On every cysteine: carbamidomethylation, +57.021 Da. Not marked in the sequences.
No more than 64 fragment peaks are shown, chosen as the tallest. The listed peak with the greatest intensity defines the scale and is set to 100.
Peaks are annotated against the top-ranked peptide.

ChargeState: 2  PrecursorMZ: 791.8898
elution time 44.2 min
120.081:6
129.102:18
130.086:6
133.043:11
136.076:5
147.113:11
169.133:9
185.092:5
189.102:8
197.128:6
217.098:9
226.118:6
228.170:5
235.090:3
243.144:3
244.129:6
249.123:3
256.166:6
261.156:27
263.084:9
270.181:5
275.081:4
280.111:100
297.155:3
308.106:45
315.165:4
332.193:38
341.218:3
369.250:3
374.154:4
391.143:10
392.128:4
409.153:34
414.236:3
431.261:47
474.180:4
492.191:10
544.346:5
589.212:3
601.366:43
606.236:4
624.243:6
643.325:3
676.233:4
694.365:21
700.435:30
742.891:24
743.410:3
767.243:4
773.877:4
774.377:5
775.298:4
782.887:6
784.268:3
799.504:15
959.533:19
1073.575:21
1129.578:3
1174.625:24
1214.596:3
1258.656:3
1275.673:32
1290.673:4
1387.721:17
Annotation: y1 147.113, y2 261.156, y3 332.193, y4 431.261, y5 544.346, y6 601.366, y7 700.435, y8 799.504, y9 959.533, y10 1073.575, y11 1174.625, y12 1275.673, b2 308.106, b3 409.153, b5 624.243, b6 784.268, y1-H2O 129.102, y1-NH3 130.086, y2-H2O 243.144, y2-NH3 244.129, y3-NH3 315.165, y4-NH3 414.236, y12-NH3 1258.656, b3-H2O 391.143, b4-H2O 492.191, b5-H2O 606.236, b6-NH3 767.243, a1 133.043, a2 280.111, precursor-H2O²⁺ 782.887, internal FT 249.123, internal VVG 256.166, internal VGI 270.181, internal NC 275.081, internal GIVA 341.218, internal VVGI 369.250, immonium F 120.081
Putative peptide: CFTTNCVVGIVANK
Confidence: 0.99
Not ruled out: none in contention
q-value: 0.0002
Source protein: fumarate hydratase (PSYICH_LOCUS5614, A0A9P0GC51)
Location: 421-434
Organism: Psylliodes chrysocephalus
Order not shown by the fragments: C1-F2

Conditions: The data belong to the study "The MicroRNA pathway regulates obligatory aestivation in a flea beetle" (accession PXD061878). Biological source: Psylliodes chrysocephalus. The sample: material: whole body, adult females (pool of 4). Enzymatic digestion was performed using trypsin. Acquired on Q Exactive with HCD.